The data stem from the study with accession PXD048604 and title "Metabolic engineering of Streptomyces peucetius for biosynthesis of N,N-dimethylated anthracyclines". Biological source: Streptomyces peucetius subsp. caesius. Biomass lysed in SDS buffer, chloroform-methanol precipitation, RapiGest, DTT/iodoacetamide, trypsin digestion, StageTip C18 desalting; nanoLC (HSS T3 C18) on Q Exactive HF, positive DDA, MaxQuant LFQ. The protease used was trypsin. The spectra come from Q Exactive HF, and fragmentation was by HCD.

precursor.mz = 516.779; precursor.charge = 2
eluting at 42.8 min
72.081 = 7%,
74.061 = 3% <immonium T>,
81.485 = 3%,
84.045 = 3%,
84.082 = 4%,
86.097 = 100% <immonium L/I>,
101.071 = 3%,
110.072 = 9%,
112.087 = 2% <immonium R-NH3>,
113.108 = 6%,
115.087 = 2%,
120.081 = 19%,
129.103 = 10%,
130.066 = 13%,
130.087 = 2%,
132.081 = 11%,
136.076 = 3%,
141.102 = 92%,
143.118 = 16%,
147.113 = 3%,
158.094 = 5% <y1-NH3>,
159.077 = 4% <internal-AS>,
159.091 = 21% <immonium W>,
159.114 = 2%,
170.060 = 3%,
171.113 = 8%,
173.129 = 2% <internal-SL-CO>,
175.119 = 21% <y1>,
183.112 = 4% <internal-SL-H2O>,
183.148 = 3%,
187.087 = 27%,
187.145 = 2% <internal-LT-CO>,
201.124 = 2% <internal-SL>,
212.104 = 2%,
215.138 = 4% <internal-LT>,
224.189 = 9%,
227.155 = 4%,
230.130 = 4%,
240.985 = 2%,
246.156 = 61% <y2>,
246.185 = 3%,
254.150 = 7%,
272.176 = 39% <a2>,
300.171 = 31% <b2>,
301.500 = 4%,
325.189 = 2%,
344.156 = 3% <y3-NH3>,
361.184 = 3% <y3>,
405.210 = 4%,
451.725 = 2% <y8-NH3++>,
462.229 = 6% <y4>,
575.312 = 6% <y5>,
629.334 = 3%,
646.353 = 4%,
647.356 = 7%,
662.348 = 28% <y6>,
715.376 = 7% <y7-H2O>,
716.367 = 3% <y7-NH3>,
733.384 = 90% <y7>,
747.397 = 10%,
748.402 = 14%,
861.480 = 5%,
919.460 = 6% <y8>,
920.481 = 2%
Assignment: LWASLTDAR (prob. 99%)
Formula: C46H73N13O14 | Theoretical neutral mass: 1031.5400 Da | Intensity explained: 58% | Bonds covered: 8 of 8